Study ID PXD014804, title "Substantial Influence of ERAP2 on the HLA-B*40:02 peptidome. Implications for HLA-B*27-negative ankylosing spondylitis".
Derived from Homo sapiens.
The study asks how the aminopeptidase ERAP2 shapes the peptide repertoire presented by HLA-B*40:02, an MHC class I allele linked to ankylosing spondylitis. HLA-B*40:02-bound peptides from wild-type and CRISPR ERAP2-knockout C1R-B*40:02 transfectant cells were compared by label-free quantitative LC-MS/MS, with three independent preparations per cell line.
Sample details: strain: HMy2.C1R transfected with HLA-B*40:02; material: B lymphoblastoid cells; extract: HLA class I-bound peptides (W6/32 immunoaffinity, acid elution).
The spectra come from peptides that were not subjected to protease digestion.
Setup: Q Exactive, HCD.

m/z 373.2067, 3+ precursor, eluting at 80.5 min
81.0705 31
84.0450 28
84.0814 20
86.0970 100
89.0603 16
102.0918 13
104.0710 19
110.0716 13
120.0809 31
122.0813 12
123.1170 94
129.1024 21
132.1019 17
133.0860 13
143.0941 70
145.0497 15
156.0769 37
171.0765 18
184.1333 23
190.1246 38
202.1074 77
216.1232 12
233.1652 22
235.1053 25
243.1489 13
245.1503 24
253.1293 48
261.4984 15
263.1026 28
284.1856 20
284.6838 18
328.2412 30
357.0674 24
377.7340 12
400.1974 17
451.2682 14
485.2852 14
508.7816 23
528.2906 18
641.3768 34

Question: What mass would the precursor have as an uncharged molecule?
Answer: With 1.00728 as the proton mass, (m/z − 1.00728) × 3 = 1116.598 Da.

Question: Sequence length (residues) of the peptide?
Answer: 9 residues long.

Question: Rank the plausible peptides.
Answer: TDFILKFPH (almost certain, 99%)

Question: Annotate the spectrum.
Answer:
mz,ion
84.0814,imm. K-NH3
86.0970,imm. L/I
110.0716,imm. H
120.0809,imm. F
156.0769,y1
253.1293,y2
377.7340,y6 2+
400.1974,y3
451.2682,y7 2+
508.7816,y8 2+
528.2906,y4
641.3768,y5

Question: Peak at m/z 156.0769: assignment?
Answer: Peak at m/z 156.0769, assigned y1: the last residue (H), charge 1+.

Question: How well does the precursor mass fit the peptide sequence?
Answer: Calculation gives m/z 373.2062, hence an error of +1.3 ppm.

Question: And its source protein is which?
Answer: Large ribosomal subunit protein eL14 (RPL14, P50914), residues 58 to 66.